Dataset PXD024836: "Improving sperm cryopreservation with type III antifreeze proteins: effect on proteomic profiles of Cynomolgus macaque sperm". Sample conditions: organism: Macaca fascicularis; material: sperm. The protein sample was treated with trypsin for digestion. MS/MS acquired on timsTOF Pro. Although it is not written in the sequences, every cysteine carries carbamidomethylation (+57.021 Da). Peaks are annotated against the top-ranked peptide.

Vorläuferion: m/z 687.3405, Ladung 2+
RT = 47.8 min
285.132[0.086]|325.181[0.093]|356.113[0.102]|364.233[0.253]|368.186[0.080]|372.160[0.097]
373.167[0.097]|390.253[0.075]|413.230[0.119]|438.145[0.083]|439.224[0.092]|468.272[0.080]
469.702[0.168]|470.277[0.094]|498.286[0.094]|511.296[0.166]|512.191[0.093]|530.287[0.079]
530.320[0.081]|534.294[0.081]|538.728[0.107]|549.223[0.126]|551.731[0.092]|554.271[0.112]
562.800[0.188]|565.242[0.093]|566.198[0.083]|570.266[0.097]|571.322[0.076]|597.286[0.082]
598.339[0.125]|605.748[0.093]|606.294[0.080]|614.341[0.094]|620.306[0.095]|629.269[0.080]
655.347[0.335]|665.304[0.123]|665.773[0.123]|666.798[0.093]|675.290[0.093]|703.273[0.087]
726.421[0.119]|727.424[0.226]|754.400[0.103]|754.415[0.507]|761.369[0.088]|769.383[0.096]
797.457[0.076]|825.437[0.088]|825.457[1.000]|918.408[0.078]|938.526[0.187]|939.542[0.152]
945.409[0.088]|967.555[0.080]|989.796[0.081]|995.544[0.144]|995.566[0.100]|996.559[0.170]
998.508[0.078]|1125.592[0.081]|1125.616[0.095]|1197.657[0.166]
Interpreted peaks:
549.223 y5
364.233 b3 +LIH
511.296 b4 +F
598.339 b5 +S
655.347 b6 +G
754.415 b7 +V
825.457 b8 +A
413.230 b8++
938.526 b9 +L
995.566 b10 +G
498.286 b10++
562.800 b11++ +E
565.242 y11-H2O++
726.421 a7
797.457 a8
967.555 a10
372.160 internal HFS
Sequences that fit:
1. LIHFSGVALGEAC (very high)
Precursor error: -10.5 ppm
Share of listed intensity explained: 44%
Cleavages seen: 9 of 12
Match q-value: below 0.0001
Measured neutral mass: 1372.666 Da
Cleavage: one end was not made by the enzyme
Residues whose order the peaks leave open: L1-H3, A12-C13